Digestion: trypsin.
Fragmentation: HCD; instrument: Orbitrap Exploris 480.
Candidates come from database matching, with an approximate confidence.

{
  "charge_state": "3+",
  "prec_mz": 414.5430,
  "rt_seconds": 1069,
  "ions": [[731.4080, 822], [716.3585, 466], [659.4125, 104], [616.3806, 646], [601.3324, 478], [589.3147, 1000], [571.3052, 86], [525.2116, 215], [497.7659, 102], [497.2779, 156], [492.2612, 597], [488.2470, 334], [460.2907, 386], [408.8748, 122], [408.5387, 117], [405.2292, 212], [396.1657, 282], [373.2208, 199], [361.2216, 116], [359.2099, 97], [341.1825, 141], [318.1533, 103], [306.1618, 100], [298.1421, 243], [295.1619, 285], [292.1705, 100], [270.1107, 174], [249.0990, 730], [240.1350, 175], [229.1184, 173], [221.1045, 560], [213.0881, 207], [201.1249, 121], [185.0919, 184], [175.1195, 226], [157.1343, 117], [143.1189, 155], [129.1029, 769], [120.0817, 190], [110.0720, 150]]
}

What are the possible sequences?
* [-17.0265]-QHFEKPSVMR, probability 0.99

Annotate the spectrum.
110.0720 imm. H, 120.0817 imm. F, 175.1195 y1, 185.0919 PS internal, 221.1045 a2, 249.0990 b2, 295.1619 y5++, 306.1618 y2, 318.1533 b5-H2O++, 359.2099 y6++, 396.1657 b3, 405.2292 y3, 408.5387 prec-H2O+++, 408.8748 prec-H2O+++ M+1, 492.2612 y4, 525.2116 b4, 571.3052 y5-H2O, 589.3147 y5

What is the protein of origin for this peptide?
Small ribosomal subunit protein bS21 (rpsU, A0A4P6HKP4, Solidesulfovibrio carbinolicus), residues 36 to 45.

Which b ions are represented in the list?
b2, b3 and b4.

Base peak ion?
m/z 589.3147 is assigned as y5, that is, the last 5 residues (PSVMR), charge 1+.